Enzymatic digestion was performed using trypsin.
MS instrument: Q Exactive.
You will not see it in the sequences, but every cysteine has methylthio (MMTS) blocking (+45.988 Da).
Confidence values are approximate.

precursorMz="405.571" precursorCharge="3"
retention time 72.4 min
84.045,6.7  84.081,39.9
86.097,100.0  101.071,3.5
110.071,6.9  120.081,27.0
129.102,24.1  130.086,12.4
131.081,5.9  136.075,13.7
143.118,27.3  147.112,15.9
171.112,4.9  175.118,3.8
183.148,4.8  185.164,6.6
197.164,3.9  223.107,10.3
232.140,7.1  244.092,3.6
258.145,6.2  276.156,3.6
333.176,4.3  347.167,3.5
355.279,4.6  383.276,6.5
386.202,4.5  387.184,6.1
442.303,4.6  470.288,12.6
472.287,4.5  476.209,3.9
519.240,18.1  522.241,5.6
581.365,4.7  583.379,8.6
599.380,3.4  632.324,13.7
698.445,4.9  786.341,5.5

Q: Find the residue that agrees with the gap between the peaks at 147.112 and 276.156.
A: Taking the difference yields 129.044, in agreement with glutamate (E), residue mass 129.043.

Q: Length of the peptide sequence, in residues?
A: Its length is 10 residues.

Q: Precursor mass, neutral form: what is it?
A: It is 1213.691 Da, since (m/z − 1.00728) × 3 gives that value.

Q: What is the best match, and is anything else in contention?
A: KLEVLLDQEK, 98%

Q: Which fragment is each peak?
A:
84.05: imm(E-H2O)
84.08: imm(K-NH3)
86.10: imm(L/I)
101.07: imm(Q)
129.10: y1-H2O
130.09: y1-NH3
147.11: y1
244.09: internal DQ
258.15: y2-H2O
276.16: y2
386.20: y3-H2O
387.18: y3-NH3
519.24: y4
583.38: b5
632.32: y5

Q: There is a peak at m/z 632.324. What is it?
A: Ion: y5. m/z: 632.324. Corresponds to the last 5 residues (LDQEK), charge 1+.

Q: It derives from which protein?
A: GTPase-activating protein BEM2/IPL2 (BEM2, P39960), residues 1740 to 1749.